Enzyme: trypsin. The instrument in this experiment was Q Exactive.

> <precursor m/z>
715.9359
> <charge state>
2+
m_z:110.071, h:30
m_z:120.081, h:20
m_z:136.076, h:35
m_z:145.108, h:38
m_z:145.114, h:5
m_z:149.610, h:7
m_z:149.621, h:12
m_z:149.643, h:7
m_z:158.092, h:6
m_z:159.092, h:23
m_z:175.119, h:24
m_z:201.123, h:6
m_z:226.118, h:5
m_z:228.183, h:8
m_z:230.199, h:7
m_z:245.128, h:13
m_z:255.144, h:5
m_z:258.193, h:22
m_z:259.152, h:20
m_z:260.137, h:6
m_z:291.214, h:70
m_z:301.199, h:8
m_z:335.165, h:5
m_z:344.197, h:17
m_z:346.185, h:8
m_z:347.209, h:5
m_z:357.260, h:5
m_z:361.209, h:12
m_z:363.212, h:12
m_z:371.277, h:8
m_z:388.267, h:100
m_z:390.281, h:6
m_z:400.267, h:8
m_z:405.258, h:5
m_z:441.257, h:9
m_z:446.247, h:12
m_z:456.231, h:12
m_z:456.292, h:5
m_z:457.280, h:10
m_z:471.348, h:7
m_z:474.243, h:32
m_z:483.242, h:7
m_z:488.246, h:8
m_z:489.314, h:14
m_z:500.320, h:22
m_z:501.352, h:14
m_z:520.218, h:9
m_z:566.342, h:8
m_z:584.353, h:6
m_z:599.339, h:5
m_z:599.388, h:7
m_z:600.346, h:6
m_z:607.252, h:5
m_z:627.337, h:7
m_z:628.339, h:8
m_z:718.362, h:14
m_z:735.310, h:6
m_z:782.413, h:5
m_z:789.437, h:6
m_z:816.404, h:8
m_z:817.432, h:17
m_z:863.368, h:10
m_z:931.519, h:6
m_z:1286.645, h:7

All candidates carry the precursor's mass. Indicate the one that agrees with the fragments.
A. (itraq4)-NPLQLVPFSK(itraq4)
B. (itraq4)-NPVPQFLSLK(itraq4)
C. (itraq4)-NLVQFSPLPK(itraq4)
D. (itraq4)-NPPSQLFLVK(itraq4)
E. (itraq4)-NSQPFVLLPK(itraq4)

E ((itraq4)-NSQPFVLLPK(itraq4)). Matches (b and y ions) = 2 for A, 2 for B, 4 for C, 3 for D and 8 for E.

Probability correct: 99%
Fragment matches: 291.214: y1, 388.267: y2, 501.352: y3, 259.152: b1, 346.185: b2, 474.243: b3, 718.362: b5, 817.432: b6, 456.231: b3-H2O, 446.247: a3, 789.437: a6, 344.197: internal PFV, 457.280: internal PFVL, 120.081: Imm-F, 145.108: cleaved tag